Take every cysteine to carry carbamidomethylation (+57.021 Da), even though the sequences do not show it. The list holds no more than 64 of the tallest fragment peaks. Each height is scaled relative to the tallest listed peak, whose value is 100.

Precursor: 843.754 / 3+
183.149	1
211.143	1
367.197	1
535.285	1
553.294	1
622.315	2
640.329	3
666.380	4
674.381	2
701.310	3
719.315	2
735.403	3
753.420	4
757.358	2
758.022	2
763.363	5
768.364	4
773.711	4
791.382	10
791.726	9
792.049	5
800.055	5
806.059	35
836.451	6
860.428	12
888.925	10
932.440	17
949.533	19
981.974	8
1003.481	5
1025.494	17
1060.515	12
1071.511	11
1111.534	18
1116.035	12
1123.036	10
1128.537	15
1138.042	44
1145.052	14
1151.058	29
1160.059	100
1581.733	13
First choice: LPPTASVSPVPTESTNAPAAGSAIQK with a calcium ion in place of two protons (+37.947 Da) (unlocalised), probability 40%
Measured neutral mass: 2528.240 Da
Fragment annotation: 1160.059 -> y24^2+; 806.059 -> y25^3+; 1151.058 -> y24-H2O^2+; 949.533 -> b10; 1111.534 -> y23^2+; 932.440 -> y19^2+; 1025.494 -> y21^2+; 888.925 -> y18^2+; 981.974 -> y20^2+; 773.711 -> y24^3+; 753.420 -> b8; 666.380 -> b7; 735.403 -> b8-H2O; 674.381 -> y7; 211.143 -> b2; 183.149 -> a2; 553.294 -> PPTASV internal; 367.197 -> PPTA internal

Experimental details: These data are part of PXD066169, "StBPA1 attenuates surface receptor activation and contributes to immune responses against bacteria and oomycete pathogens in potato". Sampled organism(s): Solanum tuberosum. GST-StBPA incubated with MBP-StBAK1 kinase domain (30°C, 40 min); FASP digestion with DTT/IAM and trypsin; nanoAcquity nanoLC on a C18 column with a 65 min gradient; Q Exactive, data-dependent top-10 MS/MS. Recorded for this sample: material: recombinant protein (GST-StBPA) in vitro kinase reaction; treatment: MBP-StBAK1 kinase domain. Digestion was done with trypsin. Which instrument? Q Exactive.